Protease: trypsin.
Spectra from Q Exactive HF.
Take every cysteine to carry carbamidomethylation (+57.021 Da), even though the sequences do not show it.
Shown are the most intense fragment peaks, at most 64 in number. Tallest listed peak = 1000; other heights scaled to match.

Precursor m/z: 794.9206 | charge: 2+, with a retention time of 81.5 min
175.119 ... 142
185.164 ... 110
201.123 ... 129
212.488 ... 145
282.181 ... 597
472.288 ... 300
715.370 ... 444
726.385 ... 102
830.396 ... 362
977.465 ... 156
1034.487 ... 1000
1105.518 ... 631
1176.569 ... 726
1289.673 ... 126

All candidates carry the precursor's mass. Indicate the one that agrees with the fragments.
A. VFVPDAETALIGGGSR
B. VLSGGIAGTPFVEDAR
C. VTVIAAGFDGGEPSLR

The answer is C, VTVIAAGFDGGEPSLR. b and y ions with a match: 1 for A, 2 for B and 9 for C.

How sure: 99%
Ions assigned: 175.119 y1 | 472.288 y4 | 715.370 y7 | 830.396 y8 | 977.465 y9 | 1034.487 y10 | 1105.518 y11 | 1176.569 y12 | 201.123 b2 | 282.181 b3-18